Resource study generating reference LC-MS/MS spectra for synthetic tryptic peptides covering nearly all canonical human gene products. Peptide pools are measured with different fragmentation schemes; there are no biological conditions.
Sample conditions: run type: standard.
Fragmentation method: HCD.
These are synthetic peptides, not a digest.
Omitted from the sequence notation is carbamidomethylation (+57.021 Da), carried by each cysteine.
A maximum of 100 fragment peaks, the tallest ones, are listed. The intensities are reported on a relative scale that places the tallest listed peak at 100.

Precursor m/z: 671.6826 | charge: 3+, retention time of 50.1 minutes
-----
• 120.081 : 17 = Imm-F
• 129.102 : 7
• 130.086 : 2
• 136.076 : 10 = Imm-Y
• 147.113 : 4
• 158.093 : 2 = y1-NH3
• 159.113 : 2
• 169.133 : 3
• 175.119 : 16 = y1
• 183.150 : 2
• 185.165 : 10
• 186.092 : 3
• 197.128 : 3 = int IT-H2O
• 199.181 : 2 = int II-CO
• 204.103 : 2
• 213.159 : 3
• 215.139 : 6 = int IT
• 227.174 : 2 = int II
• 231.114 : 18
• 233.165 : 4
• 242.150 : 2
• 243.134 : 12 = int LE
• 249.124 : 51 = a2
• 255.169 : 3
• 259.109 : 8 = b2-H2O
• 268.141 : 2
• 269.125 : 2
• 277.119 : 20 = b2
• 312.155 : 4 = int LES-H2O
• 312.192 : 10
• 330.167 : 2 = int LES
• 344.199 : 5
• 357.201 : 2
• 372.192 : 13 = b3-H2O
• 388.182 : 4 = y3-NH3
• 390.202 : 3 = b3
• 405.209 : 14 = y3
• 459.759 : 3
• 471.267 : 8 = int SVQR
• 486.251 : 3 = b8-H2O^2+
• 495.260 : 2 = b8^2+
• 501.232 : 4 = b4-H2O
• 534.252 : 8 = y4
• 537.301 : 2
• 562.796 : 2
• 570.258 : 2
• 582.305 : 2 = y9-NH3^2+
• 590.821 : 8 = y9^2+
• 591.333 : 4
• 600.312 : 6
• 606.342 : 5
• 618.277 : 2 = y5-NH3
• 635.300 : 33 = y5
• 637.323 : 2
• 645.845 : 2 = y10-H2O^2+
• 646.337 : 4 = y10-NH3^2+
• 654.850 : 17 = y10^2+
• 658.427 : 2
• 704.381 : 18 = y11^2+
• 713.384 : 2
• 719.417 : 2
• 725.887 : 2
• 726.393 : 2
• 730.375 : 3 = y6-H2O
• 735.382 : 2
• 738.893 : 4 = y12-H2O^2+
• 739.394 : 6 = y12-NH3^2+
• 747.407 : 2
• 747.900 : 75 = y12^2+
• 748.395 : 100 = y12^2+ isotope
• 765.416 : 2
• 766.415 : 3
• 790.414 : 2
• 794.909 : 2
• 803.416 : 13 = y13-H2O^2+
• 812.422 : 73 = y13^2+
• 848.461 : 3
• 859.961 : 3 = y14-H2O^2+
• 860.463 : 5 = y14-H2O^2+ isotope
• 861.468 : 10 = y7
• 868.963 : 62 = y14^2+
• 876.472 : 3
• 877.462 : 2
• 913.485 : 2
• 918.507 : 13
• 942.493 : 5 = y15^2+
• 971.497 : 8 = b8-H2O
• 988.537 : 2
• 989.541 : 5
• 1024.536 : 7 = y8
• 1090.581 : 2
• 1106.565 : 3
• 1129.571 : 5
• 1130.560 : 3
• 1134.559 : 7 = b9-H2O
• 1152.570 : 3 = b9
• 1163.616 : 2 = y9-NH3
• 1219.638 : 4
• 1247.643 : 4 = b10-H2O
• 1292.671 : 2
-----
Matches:
1) EFLESVQRYIITETER - 99%
Modifications: none | Monoisotopic mass: 2012.0215 Da | Error: +2.2 ppm | Explained intensity: 79%